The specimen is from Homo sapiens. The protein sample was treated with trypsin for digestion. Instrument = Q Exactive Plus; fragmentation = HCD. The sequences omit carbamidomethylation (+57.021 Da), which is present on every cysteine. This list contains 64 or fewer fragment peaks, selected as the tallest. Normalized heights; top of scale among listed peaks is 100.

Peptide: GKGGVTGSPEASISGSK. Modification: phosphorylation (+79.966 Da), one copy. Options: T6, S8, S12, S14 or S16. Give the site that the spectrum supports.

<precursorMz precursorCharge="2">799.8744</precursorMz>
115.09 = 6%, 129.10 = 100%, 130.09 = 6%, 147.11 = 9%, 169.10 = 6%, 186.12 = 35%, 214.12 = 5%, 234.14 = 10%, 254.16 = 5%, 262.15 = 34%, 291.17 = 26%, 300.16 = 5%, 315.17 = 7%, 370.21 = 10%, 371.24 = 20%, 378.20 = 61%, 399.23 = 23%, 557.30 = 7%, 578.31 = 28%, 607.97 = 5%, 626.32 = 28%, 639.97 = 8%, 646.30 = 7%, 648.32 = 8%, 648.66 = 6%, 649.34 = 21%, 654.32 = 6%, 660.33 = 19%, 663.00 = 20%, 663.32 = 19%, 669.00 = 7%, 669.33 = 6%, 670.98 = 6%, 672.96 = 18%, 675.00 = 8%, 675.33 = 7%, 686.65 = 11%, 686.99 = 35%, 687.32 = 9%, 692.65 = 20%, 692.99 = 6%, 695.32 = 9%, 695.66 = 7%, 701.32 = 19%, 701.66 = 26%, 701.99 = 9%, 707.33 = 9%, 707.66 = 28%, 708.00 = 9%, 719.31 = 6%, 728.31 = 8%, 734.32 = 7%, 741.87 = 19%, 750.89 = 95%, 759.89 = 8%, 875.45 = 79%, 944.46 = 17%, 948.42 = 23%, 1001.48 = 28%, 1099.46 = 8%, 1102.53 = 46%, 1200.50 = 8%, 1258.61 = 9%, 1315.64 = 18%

S8 accounts for b7 at 557.30 and y11 at 1099.46, which T6 cannot do. What is seen for y6 at 578.31, y7 at 649.34 and y9 at 875.45 fits S8 and does not fit S12. Localization to S8 is in line with y4 at 378.20, y6 at 578.31 and y9 at 875.45; localization to S14 is not. The answer is S8, corresponding to GKGGVTGS(+79.97)PEASISGSK.

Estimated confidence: 99%
Peak annotations:
  129.10 y1-H2O
  130.09 y1-NH3
  147.11 y1
  169.10 b2-NH3
  186.12 b2
  214.12 int GGV
  234.14 y2
  291.17 y3
  300.16 b4
  315.17 int GGVT
  371.24 a5
  378.20 y4
  399.23 b5
  557.30 b7
  578.31 y6
  626.32 b8-H3PO4
  649.34 y7
  707.33 y15²⁺
  750.89 precursor-H3PO4²⁺
  875.45 y9
  944.46 y10-H3PO4
  1001.48 y11-H3PO4
  1099.46 y11
  1102.53 y12-H3PO4
  1200.50 y12
  1258.61 y14-H3PO4
  1315.64 y15-H3PO4